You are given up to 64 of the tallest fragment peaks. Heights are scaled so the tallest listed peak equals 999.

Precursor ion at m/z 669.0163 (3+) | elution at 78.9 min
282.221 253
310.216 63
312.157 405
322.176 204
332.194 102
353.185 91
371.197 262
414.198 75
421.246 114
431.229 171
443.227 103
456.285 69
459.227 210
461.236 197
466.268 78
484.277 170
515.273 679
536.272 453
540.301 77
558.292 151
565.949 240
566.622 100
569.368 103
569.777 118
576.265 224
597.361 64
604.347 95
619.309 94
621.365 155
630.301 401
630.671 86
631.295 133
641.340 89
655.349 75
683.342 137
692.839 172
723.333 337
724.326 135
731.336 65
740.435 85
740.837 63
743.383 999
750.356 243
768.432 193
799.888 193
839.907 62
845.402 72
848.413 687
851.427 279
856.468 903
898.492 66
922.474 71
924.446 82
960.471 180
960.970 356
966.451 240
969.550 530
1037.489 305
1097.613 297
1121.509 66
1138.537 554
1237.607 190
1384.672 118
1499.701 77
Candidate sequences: {"IT[Dehydrated]LPVDFVTADKFDENAK": 0.85}
Modified residues: dehydration on T2
Share of listed intensity explained: 45%
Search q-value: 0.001
Protein match: Phosphoglycerate kinase 1 (PGK1, P00558)
Protein's organism: Homo sapiens
Annotated peaks: 332.19 is y3 +NAK, 461.24 is y4 +E, 576.27 is y5 +D, 723.33 is y6 +F, 851.43 is y7 +K, 966.45 is y8 +D, 1037.49 is y9 +A, 1138.54 is y10 +T, 569.78 is y10^2, 1237.61 is y11 +V, 619.31 is y11^2, 1384.67 is y12 +F, 692.84 is y12^2, 1499.70 is y13 +D, 750.36 is y13^2, 799.89 is y14^2 +V, 848.41 is y15^2 +P, 565.95 is y15^3, 310.22 is b3 +IT[Dehydrated]L, 621.37 is b6 +PVD, 768.43 is b7 +F, 443.23 is y4-18, 1121.51 is y10-17, 839.91 is y15-17^2, 282.22 is a3, 740.44 is a7, 312.16 is int(PVD), 459.23 is int(PVDF), 558.29 is int(PVDFV)

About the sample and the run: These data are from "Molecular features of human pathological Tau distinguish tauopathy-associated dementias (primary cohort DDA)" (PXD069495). Species of origin: Homo sapiens. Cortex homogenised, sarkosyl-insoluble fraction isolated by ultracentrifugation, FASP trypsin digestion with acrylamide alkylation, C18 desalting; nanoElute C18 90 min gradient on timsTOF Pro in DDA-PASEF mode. Sample conditions: material: cerebral cortex; clinical group: chronic traumatic encephalopathy; extract: sarkosyl-insoluble fraction. The digestion used trypsin. Acquisition instrument: timsTOF Pro.